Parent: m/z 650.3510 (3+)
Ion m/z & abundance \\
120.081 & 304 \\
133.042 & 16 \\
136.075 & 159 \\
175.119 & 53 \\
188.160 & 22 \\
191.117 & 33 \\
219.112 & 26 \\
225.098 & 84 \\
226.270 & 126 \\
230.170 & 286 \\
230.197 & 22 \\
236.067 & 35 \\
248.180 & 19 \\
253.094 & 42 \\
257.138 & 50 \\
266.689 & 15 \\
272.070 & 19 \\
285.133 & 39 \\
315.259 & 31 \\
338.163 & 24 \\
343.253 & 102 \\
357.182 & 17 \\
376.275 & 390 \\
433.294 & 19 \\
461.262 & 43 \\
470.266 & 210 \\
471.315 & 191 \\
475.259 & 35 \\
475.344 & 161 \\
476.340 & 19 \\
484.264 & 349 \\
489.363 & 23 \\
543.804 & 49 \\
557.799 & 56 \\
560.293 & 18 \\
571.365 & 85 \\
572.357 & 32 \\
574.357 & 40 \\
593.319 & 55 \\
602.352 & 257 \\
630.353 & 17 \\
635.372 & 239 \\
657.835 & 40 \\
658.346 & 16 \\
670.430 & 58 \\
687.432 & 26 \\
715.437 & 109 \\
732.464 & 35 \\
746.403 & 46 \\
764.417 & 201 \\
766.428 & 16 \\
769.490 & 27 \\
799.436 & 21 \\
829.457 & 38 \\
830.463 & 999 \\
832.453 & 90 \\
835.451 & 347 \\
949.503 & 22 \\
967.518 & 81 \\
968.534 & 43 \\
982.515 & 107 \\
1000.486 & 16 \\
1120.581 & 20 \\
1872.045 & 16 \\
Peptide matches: {"[+229.1629]-LQMLDHFAEC[+57.0215]VK[+229.1629]": 0.99}
Chemical formula: C81[13C]8H143N19[15N]2O23S2
Bond coverage: 11 of 11
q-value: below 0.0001
Order taken from the database: none
Annotated peaks:
imm F: 120.08
imm C(cam): 133.04
internal-FA-CO: 191.12
internal-FA: 219.11
internal-DH-CO: 225.10
cleaved tag: 230.17
internal-DH: 253.09
internal-HF-CO: 257.14
internal-HF: 285.13
a1: 315.26
b1: 343.25
y1: 376.28
b2: 471.32
b6-H2O^2: 475.26
y2: 475.34
b6^2: 484.26
b7^2: 557.80
y7^2: 560.29
a3: 574.36
b8^2: 593.32
b3: 602.35
y3: 635.37
b9^2: 657.84
b4: 715.44
y4-H2O: 746.40
y4: 764.42
b5: 830.46
y5: 835.45
b6-H2O: 949.50
b6: 967.52
y6: 982.52

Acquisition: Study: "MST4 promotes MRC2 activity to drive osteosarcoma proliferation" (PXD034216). Origin (species): Homo sapiens. Conditions of this sample: strain: SaOS-2; material: osteosarcoma cells; tmt mix: MST4 overexpression and empty vector control, three replicates each. The protease used was trypsin. Spectra were acquired by HCD fragmentation; the instrument was Orbitrap Fusion.